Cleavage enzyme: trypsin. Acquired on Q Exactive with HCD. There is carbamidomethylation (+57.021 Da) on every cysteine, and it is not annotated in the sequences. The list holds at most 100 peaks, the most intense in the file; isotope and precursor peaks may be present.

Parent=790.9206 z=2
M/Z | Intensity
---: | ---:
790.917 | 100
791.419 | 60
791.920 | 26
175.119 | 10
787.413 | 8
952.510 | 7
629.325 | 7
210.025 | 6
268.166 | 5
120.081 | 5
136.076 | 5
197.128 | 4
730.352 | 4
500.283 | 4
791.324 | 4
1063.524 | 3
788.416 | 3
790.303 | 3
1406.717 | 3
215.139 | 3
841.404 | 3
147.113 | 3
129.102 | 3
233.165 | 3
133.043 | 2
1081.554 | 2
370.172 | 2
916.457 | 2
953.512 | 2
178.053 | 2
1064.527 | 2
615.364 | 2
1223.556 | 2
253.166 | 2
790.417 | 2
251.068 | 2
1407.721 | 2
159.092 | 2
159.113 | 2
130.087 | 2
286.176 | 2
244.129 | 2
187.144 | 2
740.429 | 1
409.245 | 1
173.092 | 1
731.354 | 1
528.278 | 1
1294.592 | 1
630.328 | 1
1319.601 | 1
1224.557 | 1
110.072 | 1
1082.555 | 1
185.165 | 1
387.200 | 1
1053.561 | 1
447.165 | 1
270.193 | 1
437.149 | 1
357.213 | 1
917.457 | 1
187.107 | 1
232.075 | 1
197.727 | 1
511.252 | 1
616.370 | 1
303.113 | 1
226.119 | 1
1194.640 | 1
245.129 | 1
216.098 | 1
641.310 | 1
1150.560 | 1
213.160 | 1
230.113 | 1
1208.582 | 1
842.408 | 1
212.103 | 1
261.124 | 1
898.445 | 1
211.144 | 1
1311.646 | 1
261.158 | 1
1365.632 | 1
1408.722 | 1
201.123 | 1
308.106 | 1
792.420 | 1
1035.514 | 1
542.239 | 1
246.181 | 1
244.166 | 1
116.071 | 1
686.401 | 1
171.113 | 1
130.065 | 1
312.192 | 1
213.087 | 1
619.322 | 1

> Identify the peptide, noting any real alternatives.
LREELVPDELPDR
ID confidence: very high, 99%

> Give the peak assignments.
ion	m/z
y(1)	175.119
y(3)	387.200
y(4)	500.283
y(5)	629.325
y(7)	841.404
y(9)	1053.561
y(11)	1311.646
b(2)	270.193
b(4)	528.278
b(6)	740.429
b(8)	952.510
b(9)	1081.554
b(10)	1194.640
b(12)	1406.717
y(3)-NH3	370.172
b(2)-NH3	253.166
b(4)-NH3	511.252
precursor^2	790.917
y(5) 13C	630.328
precursor^2 13C	791.419
precursor^2 13C2	791.920
precursor^2 13C3	792.420
y(7) 13C	842.408
b(8) 13C	953.512
b(9) 13C	1082.555
b(12) 13C	1407.721
b(12) 13C2	1408.722

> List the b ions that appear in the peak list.
b2, b4, b6, b8, b9, b10 and b12.

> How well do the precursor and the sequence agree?
The mass error is +3.8 ppm, as the calculated m/z is 790.9176.

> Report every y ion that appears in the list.
y1, y3, y4, y5, y7, y9 and y11.